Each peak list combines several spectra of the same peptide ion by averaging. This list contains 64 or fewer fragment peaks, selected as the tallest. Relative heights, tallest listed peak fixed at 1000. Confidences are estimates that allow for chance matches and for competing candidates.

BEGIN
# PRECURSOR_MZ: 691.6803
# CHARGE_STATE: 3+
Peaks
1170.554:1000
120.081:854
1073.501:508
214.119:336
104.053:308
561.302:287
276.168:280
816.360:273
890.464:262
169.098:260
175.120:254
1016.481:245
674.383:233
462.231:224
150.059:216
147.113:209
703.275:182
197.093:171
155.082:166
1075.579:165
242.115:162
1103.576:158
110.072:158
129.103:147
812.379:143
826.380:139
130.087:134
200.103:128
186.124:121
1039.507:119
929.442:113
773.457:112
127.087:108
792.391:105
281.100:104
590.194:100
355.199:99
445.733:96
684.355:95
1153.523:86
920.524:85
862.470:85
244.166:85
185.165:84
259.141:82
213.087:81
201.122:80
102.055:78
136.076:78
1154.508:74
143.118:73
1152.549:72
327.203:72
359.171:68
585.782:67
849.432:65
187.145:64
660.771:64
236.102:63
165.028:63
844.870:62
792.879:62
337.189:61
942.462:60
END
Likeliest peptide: AGFTITDVNPDFVIVGETR + a sodium ion in place of a proton (+21.982 Da) (site open)
P(correct): 99%
Protein's organism: Escherichia coli
Interpreted peaks: y_1 (175.120), y_2 (276.168), y_4 (462.231), y_5 (561.302), y_6 (674.383), y_7 (773.457), y_8 (920.524), y_12++ (684.355), y_14++ (792.391), b_11 (1153.523), y_2-NH3 (259.141), y_9-H2O (1039.507), y_16-H2O++ (890.464), b_4-H2O (359.171), imm. E (102.055), imm. F (120.081), y_14++ 13C (792.879), b_11 13C (1154.508)

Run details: Source organism: Escherichia coli. Ion dissociation was performed by HCD.